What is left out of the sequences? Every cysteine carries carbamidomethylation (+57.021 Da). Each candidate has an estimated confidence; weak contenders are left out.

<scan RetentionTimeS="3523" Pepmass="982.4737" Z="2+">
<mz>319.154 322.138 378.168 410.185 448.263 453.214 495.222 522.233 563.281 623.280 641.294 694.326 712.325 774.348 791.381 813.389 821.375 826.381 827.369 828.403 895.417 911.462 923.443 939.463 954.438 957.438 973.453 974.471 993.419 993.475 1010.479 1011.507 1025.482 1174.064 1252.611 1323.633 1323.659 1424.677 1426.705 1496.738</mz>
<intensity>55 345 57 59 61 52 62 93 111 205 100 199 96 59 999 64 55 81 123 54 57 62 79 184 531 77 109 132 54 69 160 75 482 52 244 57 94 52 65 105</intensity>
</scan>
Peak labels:
| m/z | ion |
|---|---|
| 322.138 | b3 |
| 448.263 | y4 |
| 453.214 | internal AYFA |
| 522.233 | b5-H2O |
| 563.281 | y5 |
| 623.280 | b6-H2O |
| 641.294 | b6 |
| 694.326 | y6 |
| 712.325 | b7 |
| 774.348 | y7-NH3 |
| 791.381 | y7 |
| 813.389 | y15-NH3^2 |
| 826.381 | b8 |
| 911.462 | a9 |
| 939.463 | b9 |
| 954.438 | y8 |
| 973.453 | p-H2O^2 |
| 993.475 | b10-NH3 |
| 1010.479 | b10 |
| 1025.482 | y9 |
| 1252.611 | y11 |
| 1323.633 | y12 |
| 1424.677 | y13 |
Ranked matches:
#1 SAYFATANIAYPMDLMGK [high]
Modifications: none
Elemental formula: C89H134N20O26S2
Cleavages seen: 11 of 17
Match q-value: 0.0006
Taxon: Candidatus Lokiarchaeum
Precursor neutral mass: 1962.933 Da

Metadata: The material is from Candidatus Lokiarchaeum ossiferum. Conditions of this sample: material: formaldehyde-crosslinked cell lysate; treatment: IgG beads (control); extract: immunoprecipitation, on-bead digest. The protease here was trypsin. Measured on timsTOF HT.